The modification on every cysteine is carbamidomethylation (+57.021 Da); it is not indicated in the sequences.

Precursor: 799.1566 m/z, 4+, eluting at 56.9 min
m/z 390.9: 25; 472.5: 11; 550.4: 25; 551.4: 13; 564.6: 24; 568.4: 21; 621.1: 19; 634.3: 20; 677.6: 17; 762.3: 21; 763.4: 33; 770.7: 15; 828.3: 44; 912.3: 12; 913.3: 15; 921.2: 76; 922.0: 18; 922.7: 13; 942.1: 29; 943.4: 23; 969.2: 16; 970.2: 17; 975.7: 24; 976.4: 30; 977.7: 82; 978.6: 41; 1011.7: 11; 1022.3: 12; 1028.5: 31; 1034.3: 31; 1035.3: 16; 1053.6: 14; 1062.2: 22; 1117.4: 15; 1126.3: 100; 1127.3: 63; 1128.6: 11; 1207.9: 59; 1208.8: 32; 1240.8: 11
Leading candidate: LGVTSNDVKNVIIWGNHSSTQYPDVNHAK 0.90
Mods: none; Chemical formula: C140H217N41O45; Precursor error: +0.6 ppm; Intensity explained: 63%; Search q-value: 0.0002; From protein: Malate dehydrogenase, cytoplasmic (MDH1, Q5ZME2); Protein positions: 171-199; Taxon: Gallus gallus; Measured neutral mass: 3192.597 Da; Residues the ladder does not order: L1-V3, S5-N10, G15-S19, P23-D24, V25-K29
Ion assignments:
m/z 390.9: 25 [y7++]; 472.5: 11 [y8++]; 550.4: 25 [none]; 551.4: 13 [none]; 564.6: 24 [b11++]; 568.4: 21 [y5]; 621.1: 19 [b12++]; 634.3: 20 [none]; 677.6: 17 [b13++]; 762.3: 21 [y7-H2O]; 763.4: 33 [none]; 770.7: 15 [b14++]; 828.3: 44 [y15++]; 912.3: 12 [none]; 913.3: 15 [none]; 921.2: 76 [y16++]; 922.0: 18 [none]; 922.7: 13 [none]; 942.1: 29 [y25+++]; 943.4: 23 [y8]; 969.2: 16 [none]; 970.2: 17 [none]; 975.7: 24 [y26+++]; 976.4: 30 [none]; 977.7: 82 [y17++]; 978.6: 41 [none]; 1011.7: 11 [b19++]; 1022.3: 12 [none]; 1028.5: 31 [b10]; 1034.3: 31 [y18++]; 1035.3: 16 [none]; 1053.6: 14 [none]; 1062.2: 22 [b20++]; 1117.4: 15 [none]; 1126.3: 100 [b21++]; 1127.3: 63 [none]; 1128.6: 11 [none]; 1207.9: 59 [b22++]; 1208.8: 32 [none]; 1240.8: 11 [b12]

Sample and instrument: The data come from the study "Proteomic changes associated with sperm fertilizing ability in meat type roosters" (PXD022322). The analysed material came from Gallus gallus. Experimental condition: material: spermatozoa. The digestion used trypsin. Run on LTQ Orbitrap Velos. Fragments were measured at unit resolution, so match them within 0.5 m/z.